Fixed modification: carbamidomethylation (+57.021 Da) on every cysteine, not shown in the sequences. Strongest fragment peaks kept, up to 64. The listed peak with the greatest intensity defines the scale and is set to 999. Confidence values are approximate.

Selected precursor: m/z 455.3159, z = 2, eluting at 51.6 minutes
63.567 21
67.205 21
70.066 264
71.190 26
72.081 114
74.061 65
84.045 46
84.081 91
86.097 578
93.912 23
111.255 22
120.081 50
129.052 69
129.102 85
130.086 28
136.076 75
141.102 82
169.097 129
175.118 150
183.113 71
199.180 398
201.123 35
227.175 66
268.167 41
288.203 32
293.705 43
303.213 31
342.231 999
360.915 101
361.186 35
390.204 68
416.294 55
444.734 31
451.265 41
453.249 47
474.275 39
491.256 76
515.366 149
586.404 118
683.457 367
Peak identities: y1 175.118, y2 303.213, y3 416.294, y4 515.366, y5 586.404, y5 2+ 293.705, y6 683.457, y6 2+ 342.231, b2 227.175, a2 199.180, internal PA-CO 141.102, internal PA 169.097, internal PAV 268.167, immonium P 70.066, immonium V 72.081, immonium K-NH3 84.081, immonium L/I 86.097
Likeliest peptide: LIPAVLKR
Estimated probability: 99%
Modified residues: none; Elemental formula: C43H80N12O9; Monoisotopic mass: 908.6171 Da; Precursor mass error: +0.1 ppm; Cleavages seen: 6 of 7; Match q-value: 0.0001; Protein: DEAD-box ATP-dependent RNA helicase CshB (cshB, A0ABN3ZFP7); Position in protein: 34-41; Organism: Bacillus atrophaeus; Neutral mass: 908.617 Da; Stretches of unproven order: none

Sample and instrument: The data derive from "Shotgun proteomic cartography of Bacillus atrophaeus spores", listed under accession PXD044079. The biological material was derived from Bacillus atrophaeus ATCC 9372. Recorded for this sample: strain: ATCC 9372; material: spores; extract: SDS-PAGE single band, trypsin digest. Digest: trypsin. Instrument of acquisition: Q Exactive HF.